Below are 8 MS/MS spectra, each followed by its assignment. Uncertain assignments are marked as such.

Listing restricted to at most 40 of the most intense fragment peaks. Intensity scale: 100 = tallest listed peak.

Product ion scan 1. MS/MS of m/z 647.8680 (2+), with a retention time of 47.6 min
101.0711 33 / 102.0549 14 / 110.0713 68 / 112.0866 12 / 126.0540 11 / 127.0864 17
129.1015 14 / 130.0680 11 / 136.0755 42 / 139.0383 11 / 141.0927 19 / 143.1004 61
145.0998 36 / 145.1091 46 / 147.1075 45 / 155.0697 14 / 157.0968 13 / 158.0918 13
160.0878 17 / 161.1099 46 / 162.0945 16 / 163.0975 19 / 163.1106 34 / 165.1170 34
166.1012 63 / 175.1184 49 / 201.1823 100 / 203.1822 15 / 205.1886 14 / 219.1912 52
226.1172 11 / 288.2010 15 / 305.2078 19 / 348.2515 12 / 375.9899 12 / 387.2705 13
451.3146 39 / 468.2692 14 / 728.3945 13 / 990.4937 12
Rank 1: (itraq8)-YVPEDVLR (confidence 90%)
Mods: an iTRAQ 8-plex tag on the N-terminus
Labelled peaks: 102.0549: immonium E, 112.0866: immonium R-NH3, 136.0755: immonium Y, 158.0918: y1-NH3, 175.1184: y1, 288.2010: y2, 387.2705: y3, 468.2692: b1, 728.3945: y6

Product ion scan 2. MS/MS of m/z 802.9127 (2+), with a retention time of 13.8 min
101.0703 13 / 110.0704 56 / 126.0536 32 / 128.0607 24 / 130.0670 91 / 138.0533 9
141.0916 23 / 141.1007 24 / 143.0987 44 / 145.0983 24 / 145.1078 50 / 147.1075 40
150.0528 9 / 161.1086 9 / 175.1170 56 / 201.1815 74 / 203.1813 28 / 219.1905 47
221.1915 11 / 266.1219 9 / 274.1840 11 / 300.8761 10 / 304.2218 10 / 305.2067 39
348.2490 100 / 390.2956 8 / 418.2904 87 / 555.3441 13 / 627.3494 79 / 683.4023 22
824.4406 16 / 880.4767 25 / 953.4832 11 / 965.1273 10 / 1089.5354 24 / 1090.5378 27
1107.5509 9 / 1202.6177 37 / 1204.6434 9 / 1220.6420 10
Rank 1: (itraq8)-LHQQS(ph)PQQVR (confidence 99%)
Mods: an iTRAQ 8-plex tag on the N-terminus and phosphorylation on S5
Labelled peaks: 101.0703: immonium Q, 110.0704: immonium H, 175.1170: y1, 274.1840: y2, 305.2067: cleaved tag, 390.2956: a1, 418.2904: b1, 555.3441: b2, 627.3494: y5, 683.4023: b3, 880.4767: b5-H3PO4, 1089.5354: y9-H3PO4, 1090.5378: y9-H3PO4+i

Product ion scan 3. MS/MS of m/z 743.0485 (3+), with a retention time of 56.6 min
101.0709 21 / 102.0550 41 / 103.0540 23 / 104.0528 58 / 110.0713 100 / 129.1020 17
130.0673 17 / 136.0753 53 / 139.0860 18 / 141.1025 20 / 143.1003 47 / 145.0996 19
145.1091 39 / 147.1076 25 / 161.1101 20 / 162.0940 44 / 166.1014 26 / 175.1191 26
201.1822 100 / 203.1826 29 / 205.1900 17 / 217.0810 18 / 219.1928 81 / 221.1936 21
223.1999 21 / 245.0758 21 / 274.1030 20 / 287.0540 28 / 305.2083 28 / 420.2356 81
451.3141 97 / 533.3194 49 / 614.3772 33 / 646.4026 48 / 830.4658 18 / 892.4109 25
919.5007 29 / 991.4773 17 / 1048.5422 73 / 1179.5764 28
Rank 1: (itraq8)-DIITGDEMFADTYK(itraq8) (confidence 99%)
Mods: an iTRAQ 8-plex tag on the N-terminus and an iTRAQ 8-plex tag on K14
Labelled peaks: 102.0550: immonium E, 104.0528: immonium M, 136.0753: immonium Y, 274.1030: internal-TGD, 305.2083: cleaved tag, 420.2356: b1, 451.3141: y1, 533.3194: b2, 614.3772: y2, 646.4026: b3, 919.5007: b6, 1048.5422: b7, 1179.5764: b8

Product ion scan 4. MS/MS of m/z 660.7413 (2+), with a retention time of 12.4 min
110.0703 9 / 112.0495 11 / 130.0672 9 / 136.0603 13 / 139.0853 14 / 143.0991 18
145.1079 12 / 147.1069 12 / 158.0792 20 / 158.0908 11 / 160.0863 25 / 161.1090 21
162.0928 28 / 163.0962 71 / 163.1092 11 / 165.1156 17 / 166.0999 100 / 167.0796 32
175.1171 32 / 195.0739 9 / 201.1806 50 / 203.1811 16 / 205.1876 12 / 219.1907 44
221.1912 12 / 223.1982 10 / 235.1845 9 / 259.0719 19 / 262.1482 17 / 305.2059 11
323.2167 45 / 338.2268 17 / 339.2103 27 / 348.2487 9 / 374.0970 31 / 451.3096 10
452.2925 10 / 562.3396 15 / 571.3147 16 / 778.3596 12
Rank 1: (ac)-S(ph)M(ox)DASNSVESR (confidence 80%)
Labelled peaks: 158.0908: y1-NH3, 175.1171: y1, 259.0719: b2-H3PO4, 262.1482: y2, 374.0970: b3-H3PO4, 778.3596: y7

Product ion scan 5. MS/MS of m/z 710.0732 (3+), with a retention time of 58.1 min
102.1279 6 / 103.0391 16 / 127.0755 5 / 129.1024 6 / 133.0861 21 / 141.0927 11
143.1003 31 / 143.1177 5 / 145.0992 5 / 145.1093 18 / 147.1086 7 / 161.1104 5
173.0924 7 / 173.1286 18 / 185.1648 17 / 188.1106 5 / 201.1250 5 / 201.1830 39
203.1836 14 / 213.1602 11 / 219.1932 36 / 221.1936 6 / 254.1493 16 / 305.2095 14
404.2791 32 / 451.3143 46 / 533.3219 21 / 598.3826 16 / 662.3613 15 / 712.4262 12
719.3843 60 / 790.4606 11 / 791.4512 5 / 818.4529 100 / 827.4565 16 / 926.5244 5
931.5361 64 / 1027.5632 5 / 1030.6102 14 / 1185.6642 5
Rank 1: (itraq8)-VEEGVLVATVDNFK(itraq8) (confidence 99%)
Mods: an iTRAQ 8-plex tag on the N-terminus and an iTRAQ 8-plex tag on K14
Labelled peaks: 173.0924: internal-AT, 185.1648: internal-VL-CO, 213.1602: internal-VL, 305.2095: cleaved tag, 404.2791: b1, 451.3143: y1, 533.3219: b2, 598.3826: y2, 662.3613: b3, 712.4262: y3, 719.3843: b4, 790.4606: a5, 818.4529: b5, 827.4565: y4, 926.5244: y5, 931.5361: b6, 1027.5632: y6, 1030.6102: b7

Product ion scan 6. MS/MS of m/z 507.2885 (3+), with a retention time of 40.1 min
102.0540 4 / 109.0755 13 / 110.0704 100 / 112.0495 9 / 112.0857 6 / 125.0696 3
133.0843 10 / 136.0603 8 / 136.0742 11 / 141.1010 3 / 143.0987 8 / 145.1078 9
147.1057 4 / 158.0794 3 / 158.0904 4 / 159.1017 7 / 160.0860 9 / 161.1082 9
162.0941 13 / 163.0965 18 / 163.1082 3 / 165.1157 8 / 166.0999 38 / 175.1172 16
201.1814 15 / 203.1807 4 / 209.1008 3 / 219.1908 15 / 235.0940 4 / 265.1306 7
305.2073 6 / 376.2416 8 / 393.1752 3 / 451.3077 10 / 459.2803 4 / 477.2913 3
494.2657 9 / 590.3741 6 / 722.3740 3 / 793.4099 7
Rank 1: (itraq8)-ATLHAIDVGYR (confidence 99%)
Mods: an iTRAQ 8-plex tag on the N-terminus
Labelled peaks: 110.0704: immonium H, 112.0857: immonium R-NH3, 136.0742: immonium Y, 158.0904: y1-NH3, 175.1172: y1, 305.2073: cleaved tag, 376.2416: b1, 459.2803: b2-H2O, 477.2913: b2, 494.2657: y4, 590.3741: b3, 722.3740: y6, 793.4099: y7

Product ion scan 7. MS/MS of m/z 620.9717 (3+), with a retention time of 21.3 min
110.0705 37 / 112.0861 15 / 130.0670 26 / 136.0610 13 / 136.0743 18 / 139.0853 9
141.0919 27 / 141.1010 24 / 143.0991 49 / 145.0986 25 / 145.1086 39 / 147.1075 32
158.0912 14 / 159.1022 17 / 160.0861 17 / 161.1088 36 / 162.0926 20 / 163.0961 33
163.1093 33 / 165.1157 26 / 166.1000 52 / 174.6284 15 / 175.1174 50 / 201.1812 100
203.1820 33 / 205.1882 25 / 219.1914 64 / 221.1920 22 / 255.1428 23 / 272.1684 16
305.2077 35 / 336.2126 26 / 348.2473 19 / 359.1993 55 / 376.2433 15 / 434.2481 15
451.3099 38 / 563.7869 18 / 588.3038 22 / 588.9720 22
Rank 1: (itraq8)-RRGS(ph)FGGDGLDSPR (confidence 35%); else (itraq8)-RRGSFGGDGLDS(ph)PR (confidence 20%)
Same sequence; the site is what is uncertain.
Labelled peaks (first sequence): 112.0861: immonium R-NH3, 158.0912: y1-NH3, 175.1174: y1, 255.1428: y2-NH3, 272.1684: y2, 359.1993: y3, 588.3038: parent-H3PO4^3

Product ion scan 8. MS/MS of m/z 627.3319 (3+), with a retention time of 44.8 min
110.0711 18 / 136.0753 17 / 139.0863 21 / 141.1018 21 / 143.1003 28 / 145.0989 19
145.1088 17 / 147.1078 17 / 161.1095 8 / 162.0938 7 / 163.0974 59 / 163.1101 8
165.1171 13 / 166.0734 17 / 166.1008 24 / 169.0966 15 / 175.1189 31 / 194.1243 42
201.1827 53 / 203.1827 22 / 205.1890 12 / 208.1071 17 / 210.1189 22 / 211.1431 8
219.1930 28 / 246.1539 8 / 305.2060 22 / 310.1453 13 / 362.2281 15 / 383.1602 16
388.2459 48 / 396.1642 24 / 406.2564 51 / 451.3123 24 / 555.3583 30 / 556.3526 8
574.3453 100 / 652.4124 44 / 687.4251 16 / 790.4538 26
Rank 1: (itraq8)-TPAIATDSS(ph)PPLVAR (confidence 55%); else (itraq8)-TPAIAT(ph)DSSPPLVAR (confidence 25%); else (itraq8)-TPAIATDS(ph)SPPLVAR (confidence 20%)
Same sequence; the site is what is uncertain.
Labelled peaks (first sequence): 175.1189: y1, 246.1539: y2, 406.2564: b1, 555.3583: y5, 574.3453: b3, 652.4124: y6, 687.4251: b4

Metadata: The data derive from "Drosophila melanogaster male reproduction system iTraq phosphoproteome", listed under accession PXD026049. The biological material was derived from Drosophila melanogaster. Recorded for this sample: material: male reproductive system (testis, accessory gland, ejaculatory duct, ejaculatory bulb); extract: TiO2 phosphopeptide enrichment; mixed conditions: Wolbachia wMel-infected and uninfected males, 3 replicates each. The protease used was trypsin. Data were collected with HCD fragmentation on Q Exactive HF.